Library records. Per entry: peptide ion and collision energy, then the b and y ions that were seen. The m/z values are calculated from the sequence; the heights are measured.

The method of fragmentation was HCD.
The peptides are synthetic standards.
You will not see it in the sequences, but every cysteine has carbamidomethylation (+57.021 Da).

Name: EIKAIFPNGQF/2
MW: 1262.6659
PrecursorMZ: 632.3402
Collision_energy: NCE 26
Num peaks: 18
166.086 370 y1
243.134 70 b2
294.145 100 y2
351.166 60 y3
371.229 60 b3
442.266 170 b4
485.771 50 b9^2
549.801 50 b10^2
555.350 519 b5
562.262 999 y5
702.419 649 b6
709.330 629 y6
799.471 20 b7
893.452 40 y8
913.514 100 b8
970.536 100 b9
1021.547 150 y9
1098.594 90 b10

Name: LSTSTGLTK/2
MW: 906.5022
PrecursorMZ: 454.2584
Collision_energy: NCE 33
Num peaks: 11
147.113 360 y1
201.123 320 b2
248.160 410 y2
354.200 20 y7^2
361.245 110 y3
418.266 300 y4
519.314 310 y5
606.346 440 y6
707.393 879 y7
761.404 30 b8
794.425 999 y8

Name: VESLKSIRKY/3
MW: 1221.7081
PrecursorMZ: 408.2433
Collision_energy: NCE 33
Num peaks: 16
182.081 100 y1
229.118 20 b2
310.176 60 y2
333.700 80 y5^2
397.748 410 y6^2
454.290 120 y7^2
457.277 40 b8^2
466.277 90 y3
497.806 460 y8^2
521.324 130 b9^2
562.327 20 y9^2
579.361 140 y4
666.393 999 y5
794.488 450 y6
907.572 20 y7
994.604 10 y8

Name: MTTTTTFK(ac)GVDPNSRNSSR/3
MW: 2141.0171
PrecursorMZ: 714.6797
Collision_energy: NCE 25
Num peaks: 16
233.095 170 b2
334.143 30 b3
435.191 20 b4
459.231 260 y8^2
516.745 70 y9^2
566.279 10 y10^2
594.789 280 y11^2
679.842 250 y12^2
753.376 360 y13^2
803.900 500 y14^2
854.424 619 y15^2
904.948 500 y16^2
917.455 90 y8
955.472 999 y17^2
1005.996 350 y18^2
1225.577 10 b11

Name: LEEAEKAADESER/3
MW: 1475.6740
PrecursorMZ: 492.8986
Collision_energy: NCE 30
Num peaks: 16
175.119 130 y1
243.134 400 b2
372.177 20 b3
391.194 110 y3
453.220 260 y8^2
517.741 120 y9^2
520.236 240 y4
553.260 340 y10^2
617.781 999 y11^2
635.263 210 y5
682.302 719 y12^2
706.300 370 y6
777.337 619 y7
905.432 150 y8
1034.475 60 y9
1105.512 20 y10

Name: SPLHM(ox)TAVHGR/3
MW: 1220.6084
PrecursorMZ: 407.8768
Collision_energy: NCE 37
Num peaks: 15
175.119 340 y1
185.092 110 b2
185.103 390 y3^2
232.140 529 y2
234.638 70 y4^2
270.156 60 y5^2
291.639 30 b5^2
369.199 999 y3
394.198 50 y7^2
435.235 80 b4
462.727 100 y8^2
468.268 430 y4
539.305 380 y5
640.353 529 y6
787.388 120 y7

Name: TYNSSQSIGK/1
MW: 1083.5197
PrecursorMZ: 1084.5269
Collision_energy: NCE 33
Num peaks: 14
147.113 100 y1
204.134 360 y2
265.118 320 b2
317.218 220 y3
379.161 340 b3
404.250 999 y4
466.193 320 b4
532.309 400 y5
553.225 180 b5
619.341 390 y6
706.373 300 y7
768.316 420 b7
820.416 480 y8
983.479 110 y9

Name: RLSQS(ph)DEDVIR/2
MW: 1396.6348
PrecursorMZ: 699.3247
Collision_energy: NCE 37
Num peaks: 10
175.119 999 y1
270.192 100 b2
288.203 70 y2
357.224 60 b3
387.271 629 y3
485.283 90 b4
502.298 160 y4
631.341 330 y5
746.368 100 y6
1011.378 60 b8

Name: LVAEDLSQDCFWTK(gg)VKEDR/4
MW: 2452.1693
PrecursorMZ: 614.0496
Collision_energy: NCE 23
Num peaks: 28
175.119 30 y1
213.160 400 b2
284.197 50 b3
392.544 50 y8^3
413.239 50 b4
441.567 40 y9^3
444.749 70 y6^2
494.910 50 y10^3
495.272 150 y7^2
528.266 140 b5
533.252 40 y11^3
575.939 80 y12^3
588.312 470 y8^2
604.949 110 y13^3
641.350 120 b6
661.846 280 y9^2
680.986 100 y15^3
724.000 90 y16^3
728.383 40 b7
741.862 350 y10^2
747.680 999 y17^3
780.702 110 y18^3
799.375 689 y11^2
863.404 320 y12^2
906.920 559 y13^2
963.462 80 y14^2
971.468 60 b9
1020.976 310 y15^2

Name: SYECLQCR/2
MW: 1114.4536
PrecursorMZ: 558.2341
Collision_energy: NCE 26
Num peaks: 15
175.119 60 y1
251.103 470 b2
288.650 10 y4^2
335.150 240 y2
368.665 50 y5^2
380.145 130 b3
433.186 150 y6^2
463.208 380 y3
514.718 100 y7^2
540.176 50 b4
576.292 300 y4
653.260 30 b5
736.323 689 y5
781.319 20 b6
865.365 999 y6